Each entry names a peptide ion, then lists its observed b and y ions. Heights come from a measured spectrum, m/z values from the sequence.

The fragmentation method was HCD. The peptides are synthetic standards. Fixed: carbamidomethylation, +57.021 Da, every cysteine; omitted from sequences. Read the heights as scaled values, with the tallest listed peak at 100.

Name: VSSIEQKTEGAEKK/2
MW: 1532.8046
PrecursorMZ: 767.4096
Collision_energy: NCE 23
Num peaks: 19
147.113 33 y1
275.208 100 y2
404.250 19 y3
516.266 24 b5
532.309 57 y5
574.301 29 y10(2+)
630.309 33 b12(2+)
630.843 43 y11(2+)
674.359 100 y12(2+)
694.357 52 b13(2+)
717.875 90 y13(2+)
762.399 48 y7
772.420 24 b7
890.494 38 y8
1002.510 48 b9
1018.553 62 y9
1130.569 33 b11
1147.595 43 y10
1259.611 81 b12

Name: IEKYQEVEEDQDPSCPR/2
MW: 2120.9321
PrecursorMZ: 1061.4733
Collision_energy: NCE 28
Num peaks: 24
175.119 3 y1
243.134 3 b2
272.172 11 y2
371.229 7 b3
432.202 6 y3
534.292 18 b4
616.287 100 y5
662.351 6 b5
731.314 6 y6
791.393 10 b6
859.373 17 y7
890.462 10 b7
940.410 29 y15(2+)
974.400 11 y8
1004.931 6 y16(2+)
1103.442 14 y9
1148.547 4 b9
1232.485 29 y10
1263.574 7 b10
1331.553 25 y11
1460.596 18 y12
1506.659 21 b12
1588.654 14 y13
1751.718 14 y14

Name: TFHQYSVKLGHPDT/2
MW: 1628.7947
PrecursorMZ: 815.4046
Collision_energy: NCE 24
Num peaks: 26
235.092 1 y2
332.145 49 y3
386.182 31 b3
469.204 4 y4
514.241 21 b4
526.226 8 y5
622.817 5 y11(2+)
639.310 9 y6
649.836 32 b11(2+)
677.304 13 b5
691.347 100 y12(2+)
698.362 5 b12(2+)
755.875 28 b13(2+)
764.336 4 b6
764.881 16 y13(2+)
767.405 12 y7
863.405 5 b7
866.473 5 y8
953.505 19 y9
991.500 5 b8
1104.584 6 b9
1116.568 22 y10
1161.605 4 b10
1244.627 18 y11
1298.664 29 b11
1381.686 2 y12

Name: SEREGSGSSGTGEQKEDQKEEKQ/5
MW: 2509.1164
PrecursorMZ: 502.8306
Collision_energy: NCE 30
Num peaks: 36
147.076 65 y1
187.095 2 b3(2+)
217.082 17 b2
251.616 5 b4(2+)
275.171 18 y2
280.127 6 b5(2+)
323.643 9 b6(2+)
331.179 10 y5(2+)
352.154 6 b7(2+)
373.183 19 b3
395.209 62 y6(2+)
404.214 13 y3
452.722 9 y7(2+)
502.226 12 b4
517.243 11 y8(2+)
526.253 40 y13(3+)
533.257 30 y4
545.260 79 y14(3+)
559.247 53 b5
574.271 100 y15(3+)
581.291 18 y9(2+)
603.282 28 y16(3+)
622.289 18 y17(3+)
645.320 16 y10(2+)
646.279 41 b6
670.307 4 y19(3+)
703.301 66 b7
709.842 8 y11(2+)
738.352 59 y12(2+)
788.876 22 y13(2+)
790.333 21 b8
817.387 37 y14(2+)
860.903 22 y15(2+)
904.437 8 y7
934.386 5 b10
1033.480 6 y8

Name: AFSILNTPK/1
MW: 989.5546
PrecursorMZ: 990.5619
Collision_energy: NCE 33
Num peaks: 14
147.113 13 y1
219.113 39 b2
244.166 100 y2
306.145 100 b3
345.213 49 y3
419.229 46 b4
459.256 40 y4
532.313 16 b5
572.340 40 y5
646.356 8 b6
685.424 12 y6
747.404 20 b7
772.456 10 y7
919.525 2 y8

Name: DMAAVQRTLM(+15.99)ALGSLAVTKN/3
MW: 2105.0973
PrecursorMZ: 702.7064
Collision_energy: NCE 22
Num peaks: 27
133.061 38 y1
247.075 10 b2
261.156 10 y2
318.112 14 b3
362.203 14 y3
389.149 14 b4
461.272 10 y4
488.217 5 b5
532.309 24 y5
567.276 33 b10(2+)
602.794 100 b11(2+)
659.336 38 b12(2+)
687.847 29 b13(2+)
731.363 14 b14(2+)
732.425 14 y7
787.905 5 b15(2+)
789.446 62 y8
809.951 19 y15(2+)
823.424 33 b16(2+)
859.485 24 y16(2+)
872.958 24 b17(2+)
895.004 24 y17(2+)
923.482 29 b18(2+)
930.522 19 y18(2+)
973.568 5 y10
986.509 10 b9
987.529 14 b19(2+)

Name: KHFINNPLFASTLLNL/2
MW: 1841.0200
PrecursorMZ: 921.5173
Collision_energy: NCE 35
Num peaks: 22
132.102 8 y1
246.145 66 y2
266.161 32 b2
359.229 18 y3
413.230 23 b3
482.772 73 b8(2+)
526.314 22 b4
556.306 89 b9(2+)
591.825 100 b10(2+)
635.341 13 b11(2+)
640.357 19 b5
685.864 13 b12(2+)
742.406 13 b13(2+)
754.399 61 b6
798.948 4 b14(2+)
851.452 8 b7
964.536 59 b8
1111.605 30 b9
1182.642 22 b10
1269.674 7 b11
1370.722 9 b12
1483.806 5 b13

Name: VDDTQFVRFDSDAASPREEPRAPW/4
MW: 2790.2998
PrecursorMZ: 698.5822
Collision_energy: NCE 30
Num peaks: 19
215.103 21 b2
302.150 3 y2
330.130 8 b3
431.177 4 b4
612.810 1 y10(2+)
626.341 10 y5
648.328 3 y11(2+)
662.985 11 y17(3+)
683.847 21 y12(2+)
696.008 11 y18(3+)
741.360 3 y13(2+)
745.031 26 y19(3+)
784.876 10 y14(2+)
787.717 25 y20(3+)
821.400 31 y21(3+)
842.390 3 y15(2+)
859.742 78 y22(3+)
898.084 100 y23(3+)
915.924 3 y16(2+)